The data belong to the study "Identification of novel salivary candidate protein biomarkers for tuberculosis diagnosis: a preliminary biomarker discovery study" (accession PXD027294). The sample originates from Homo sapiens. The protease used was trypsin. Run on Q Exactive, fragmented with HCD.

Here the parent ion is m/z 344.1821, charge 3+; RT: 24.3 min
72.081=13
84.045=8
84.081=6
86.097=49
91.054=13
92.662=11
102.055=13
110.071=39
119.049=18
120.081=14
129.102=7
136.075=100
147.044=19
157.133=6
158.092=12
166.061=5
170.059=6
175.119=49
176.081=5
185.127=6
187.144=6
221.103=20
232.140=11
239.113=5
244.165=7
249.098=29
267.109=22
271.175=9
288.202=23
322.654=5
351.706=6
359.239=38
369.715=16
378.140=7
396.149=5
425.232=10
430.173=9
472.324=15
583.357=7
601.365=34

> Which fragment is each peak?
imm E-18	84.045
imm L/I	86.097
imm E	102.055
imm H	110.071
imm Y	136.075
internal LA-28	157.133
y1-17	158.092
y1	175.119
internal LA	185.127
internal EH-28	239.113
internal EH-18	249.098
internal EH	267.109
y2-17	271.175
y2	288.202
y3	359.239
y6^2	369.715
internal EHE-18	378.140
internal EHE	396.149
y7-18^2	425.232
b3	430.173
y4	472.324
y5-18	583.357
y5	601.365

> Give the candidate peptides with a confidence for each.
YEHELALR
Conf.: very high
Not ruled out: none

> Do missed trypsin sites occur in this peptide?
No, none.